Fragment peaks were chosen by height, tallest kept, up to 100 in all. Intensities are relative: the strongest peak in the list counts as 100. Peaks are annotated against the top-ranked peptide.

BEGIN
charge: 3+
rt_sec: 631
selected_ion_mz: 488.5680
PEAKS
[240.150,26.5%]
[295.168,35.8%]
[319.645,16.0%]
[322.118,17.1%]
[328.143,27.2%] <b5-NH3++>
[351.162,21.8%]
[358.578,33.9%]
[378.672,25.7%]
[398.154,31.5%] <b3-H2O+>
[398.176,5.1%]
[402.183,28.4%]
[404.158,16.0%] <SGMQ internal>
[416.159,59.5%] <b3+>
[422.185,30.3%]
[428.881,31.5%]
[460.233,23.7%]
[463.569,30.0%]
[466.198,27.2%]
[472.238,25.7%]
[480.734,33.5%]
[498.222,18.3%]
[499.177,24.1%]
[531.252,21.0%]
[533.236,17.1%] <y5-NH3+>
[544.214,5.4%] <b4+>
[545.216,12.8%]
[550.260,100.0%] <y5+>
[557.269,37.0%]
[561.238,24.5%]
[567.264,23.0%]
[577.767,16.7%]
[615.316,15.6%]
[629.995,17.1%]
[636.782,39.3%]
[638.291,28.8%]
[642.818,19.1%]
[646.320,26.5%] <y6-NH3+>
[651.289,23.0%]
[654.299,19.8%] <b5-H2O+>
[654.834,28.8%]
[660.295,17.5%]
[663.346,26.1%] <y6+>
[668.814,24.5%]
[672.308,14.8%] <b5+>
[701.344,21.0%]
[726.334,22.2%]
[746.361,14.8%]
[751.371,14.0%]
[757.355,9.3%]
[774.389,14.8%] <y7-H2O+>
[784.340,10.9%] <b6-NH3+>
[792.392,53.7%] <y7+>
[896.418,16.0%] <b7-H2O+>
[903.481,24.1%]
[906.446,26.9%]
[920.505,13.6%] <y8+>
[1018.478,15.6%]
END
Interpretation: YHDQKELSGMQK
Certainty: probable, 90%
Modifications: none; Precursor mass error: -3.6 ppm; Explained intensity: 32%; Order taken from the database: Y1-D3, S8-K12

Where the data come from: Species of origin: Flavobacterium johnsoniae. Sample conditions: medium: CYE medium. Enzyme: trypsin. Acquisition was done on timsTOF Pro.